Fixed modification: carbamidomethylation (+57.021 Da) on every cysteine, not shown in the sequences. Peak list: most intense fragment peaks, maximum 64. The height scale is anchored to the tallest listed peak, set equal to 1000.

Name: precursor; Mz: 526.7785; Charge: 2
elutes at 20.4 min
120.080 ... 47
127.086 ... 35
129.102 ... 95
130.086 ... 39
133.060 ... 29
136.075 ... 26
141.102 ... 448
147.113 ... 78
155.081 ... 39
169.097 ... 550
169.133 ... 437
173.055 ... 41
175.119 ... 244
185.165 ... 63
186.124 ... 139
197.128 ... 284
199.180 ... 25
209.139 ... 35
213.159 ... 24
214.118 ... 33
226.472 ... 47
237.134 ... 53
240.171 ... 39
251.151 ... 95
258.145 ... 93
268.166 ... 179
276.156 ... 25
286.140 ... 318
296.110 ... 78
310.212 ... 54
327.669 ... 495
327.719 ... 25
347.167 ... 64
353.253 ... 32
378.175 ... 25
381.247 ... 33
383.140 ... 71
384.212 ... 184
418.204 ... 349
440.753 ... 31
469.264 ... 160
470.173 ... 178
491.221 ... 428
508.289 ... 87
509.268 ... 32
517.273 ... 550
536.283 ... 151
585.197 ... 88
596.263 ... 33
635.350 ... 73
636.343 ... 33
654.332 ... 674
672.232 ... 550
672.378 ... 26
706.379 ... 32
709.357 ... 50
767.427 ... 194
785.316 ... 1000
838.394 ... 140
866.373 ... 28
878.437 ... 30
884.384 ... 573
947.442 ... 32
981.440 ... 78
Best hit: DGLLHVAGDR (high)
PTMs: none
Molecular formula: C44H73N15O15
Monoisotopic mass: 1051.5411 Da
Mass error: +1.3 ppm
Intensity explained: 35%
Cleavages seen: 8 of 9
Neutral mass: 1051.542 Da
Residues the ladder does not order: G8-D9
Fragment ions:
b2+	173.055
y1+	175.119
a3+	258.145
b3+	286.140
y6++	327.669
y3+	347.167
y7++	384.212
y4+	418.204
y8++	440.753
y9++	469.264
a5+	508.289
y5+	517.273
b5+	536.283
b6+	635.350
y6+	654.332
b9+	878.437

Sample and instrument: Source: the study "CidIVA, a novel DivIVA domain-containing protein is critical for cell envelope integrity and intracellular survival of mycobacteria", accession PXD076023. Experimental condition: organism: Mycobacterium smegmatis; material: cell lysate immunoprecipitate; treatment: anti-FLAG pull-down; time: 12 h growth. The protein sample was treated with trypsin for digestion. MS/MS on orbitrap, fragmentation by HCD.